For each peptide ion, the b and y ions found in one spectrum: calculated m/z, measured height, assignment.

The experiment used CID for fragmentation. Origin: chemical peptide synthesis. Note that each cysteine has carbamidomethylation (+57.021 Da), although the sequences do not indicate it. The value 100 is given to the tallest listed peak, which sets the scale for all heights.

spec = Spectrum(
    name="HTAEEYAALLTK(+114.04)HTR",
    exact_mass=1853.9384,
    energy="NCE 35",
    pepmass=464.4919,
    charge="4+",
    mass=[207.12,239.11,276.17,284.62,310.15,328.19,351.88,366.15,375.56,378.71,401.67,413.23,429.91,435.25,437.19,439.19,491.79,493.73,527.31,550.27,560.95,562.83,568.24,573.30,600.80,644.36,655.36,708.88,731.30,756.41,802.34,873.37],
    i=[1,2,3,2,3,8,19,16,26,19,23,3,31,40,12,9,46,4,100,7,2,67,50,3,4,18,1,3,28,2,9,5],
    assignment=["y3 2+","b2","y2","b5 2+","b3","y4 2+","y8 3+","b6 2+","y9 3+","y5 2+","b7 2+","y3","y10 3+","y6 2+","b8 2+","b4","y7 2+","b9 2+","y8 2+","b10 2+","b14 3+","y9 2+","b5","y14 3+","b11 2+","y10 2+","y4","y11 2+","b6","y5","b7","b8"]
)

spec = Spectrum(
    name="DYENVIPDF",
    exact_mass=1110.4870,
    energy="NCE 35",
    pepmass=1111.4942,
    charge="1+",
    mass=[378.17,491.25,522.18,590.32,621.25,734.34,831.39,833.40,946.42],
    i=[1,7,3,2,28,100,1,2,1],
    assignment=["y3","y4","b4","y5","b5","b6","b7","y7","b8"]
)

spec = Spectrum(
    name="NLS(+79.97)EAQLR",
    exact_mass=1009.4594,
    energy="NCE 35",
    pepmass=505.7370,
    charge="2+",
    mass=[175.12,228.13,244.15,288.20,392.17,395.13,416.26,448.72,487.30,524.18,595.21,616.34,723.27,783.34,836.35],
    i=[7,32,1,21,2,9,20,62,40,3,6,22,7,100,5],
    assignment=["y1","b2","y4 2+","y2","y6 2+","b3","y3","y7 2+","y4","b4","b5","y5","b6","y6","b7"]
)

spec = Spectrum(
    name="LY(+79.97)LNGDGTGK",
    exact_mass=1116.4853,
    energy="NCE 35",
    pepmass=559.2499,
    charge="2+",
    mass=[204.13,305.18,357.12,362.20,470.21,477.23,502.71,534.25,584.25,641.27,648.29,756.30,761.38,914.37,971.39,1004.41],
    i=[11,1,80,16,27,5,17,27,13,2,36,11,100,9,4,12],
    assignment=["y2","y3","b2","y4","b3","y5","y9 2+","y6","b4","b5","y7","b6","y8","b8","b9","y9"]
)

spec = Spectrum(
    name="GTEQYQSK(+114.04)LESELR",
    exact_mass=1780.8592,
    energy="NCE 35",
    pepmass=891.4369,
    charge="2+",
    mass=[288.12,416.18,417.25,504.28,579.24,602.32,633.32,683.32,707.30,746.40,747.88,794.33,804.38,812.40,862.93,988.54,1036.47,1075.57,1149.55,1203.63,1278.60,1365.63,1366.70,1494.67,1607.75],
    i=[19,4,10,59,11,1,65,8,11,77,14,9,1,14,15,36,22,100,26,63,30,7,44,14,12],
    assignment=["b3","b4","y3","y4","b5","y9 2+","y5","b11 2+","b6","y6","y11 2+","b7","b13 2+","y12 2+","y13 2+","y7","b8","y8","b9","y9","b10","b11","y10","b12","b13"]
)

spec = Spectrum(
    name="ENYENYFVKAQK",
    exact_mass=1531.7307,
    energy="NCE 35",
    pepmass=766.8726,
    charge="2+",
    mass=[244.09,275.17,346.21,360.72,407.16,474.30,499.28,536.20,563.80,573.37,594.27,629.79,645.33,650.24,693.82,702.35,720.44,813.30,883.50,960.37,997.55,1059.44,1126.59,1187.54,1258.57,1289.65,1386.63],
    i=[9,8,52,16,18,72,12,8,12,52,18,2,78,6,14,73,87,13,58,7,100,21,56,4,20,18,30],
    assignment=["b2","y2","y3","y6 2+","b3","y4","y8 2+","b4","y9 2+","y5","b9 2+","b10 2+","y10 2+","b5","b11 2+","y11 2+","y6","b6","y7","b7","y8","b8","y9","b9","b10","y10","b11"]
)